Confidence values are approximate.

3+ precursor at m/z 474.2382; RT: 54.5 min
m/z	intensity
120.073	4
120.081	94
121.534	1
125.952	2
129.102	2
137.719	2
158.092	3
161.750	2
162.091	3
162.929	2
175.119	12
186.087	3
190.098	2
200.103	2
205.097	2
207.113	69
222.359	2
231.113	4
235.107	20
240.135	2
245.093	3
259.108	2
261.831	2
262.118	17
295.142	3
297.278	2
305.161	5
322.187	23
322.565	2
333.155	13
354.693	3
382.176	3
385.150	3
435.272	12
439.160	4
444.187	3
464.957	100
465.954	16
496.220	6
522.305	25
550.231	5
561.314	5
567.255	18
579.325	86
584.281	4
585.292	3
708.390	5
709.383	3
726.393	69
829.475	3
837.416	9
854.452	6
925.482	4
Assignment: SFFNAQFGSLFR
Confidence in the match: 0.99
Modifications: none
Formula: C68H93N17O17
Share of listed intensity explained: 73%
Measured neutral mass: 1419.693 Da
Fragment matches: {"y1": 175.119, "y2": 322.187, "y3": 435.272, "y4": 522.305, "y5": 579.325, "y6": 726.393, "y7": 854.452, "y8": 925.482, "b2": 235.107, "b3": 382.176, "b4": 496.220, "b5": 567.255, "y1-NH3": 158.092, "y2-NH3": 305.161, "y5-H2O": 561.314, "y6-H2O(2+)": 354.693, "y10-NH3(2+)": 585.292, "b5-NH3": 550.231, "a2": 207.113, "internal NA": 186.087, "internal AQ": 200.103, "internal FG": 205.097, "internal FN": 262.118, "internal FF": 295.142, "internal FNA": 333.155, "imm(F)": 120.081}

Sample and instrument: The material is from Homo sapiens. Enzymatic digestion was performed using trypsin. These are HCD spectra.